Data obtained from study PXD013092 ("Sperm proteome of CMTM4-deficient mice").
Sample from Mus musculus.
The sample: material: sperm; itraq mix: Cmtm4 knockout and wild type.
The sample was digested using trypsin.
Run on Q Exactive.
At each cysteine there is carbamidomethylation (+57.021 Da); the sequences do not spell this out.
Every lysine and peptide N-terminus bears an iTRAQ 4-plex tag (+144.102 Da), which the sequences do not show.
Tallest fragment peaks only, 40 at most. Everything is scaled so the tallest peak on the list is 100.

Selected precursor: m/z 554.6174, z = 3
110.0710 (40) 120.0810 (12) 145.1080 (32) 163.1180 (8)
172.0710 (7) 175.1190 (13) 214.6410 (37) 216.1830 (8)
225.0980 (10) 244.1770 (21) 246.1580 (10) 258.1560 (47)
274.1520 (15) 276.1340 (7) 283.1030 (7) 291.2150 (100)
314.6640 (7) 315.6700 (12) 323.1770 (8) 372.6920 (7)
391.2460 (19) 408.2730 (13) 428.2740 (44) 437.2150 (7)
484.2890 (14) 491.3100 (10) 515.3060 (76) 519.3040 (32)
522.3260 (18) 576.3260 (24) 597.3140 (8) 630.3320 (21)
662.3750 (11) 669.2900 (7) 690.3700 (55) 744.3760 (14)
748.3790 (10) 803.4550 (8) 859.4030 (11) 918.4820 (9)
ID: VFQGNLDNN(+0.98)SHK, high
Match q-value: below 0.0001
Protein's organism: Mus musculus
Neutral mass: 1660.830 Da
Peak assignments: Imm-H (110.0710); Imm-F (120.0810); tag ion (145.1080); internal GN (172.0710); y2^2+ (214.6410); a1 (216.1830); internal SH (225.0980); b1 (244.1770); y3^2+ (258.1560); internal FQ (276.1340); y1 (291.2150); y4^2+ (315.6700); y5^2+ (372.6920); b2 (391.2460); y2 (428.2740); a3 (491.3100); y3 (515.3060); b3 (519.3040); b4 (576.3260); y4 (630.3320); a5 (662.3750); b5 (690.3700); y5 (744.3760); b6 (803.4550); y6 (859.4030); b7 (918.4820)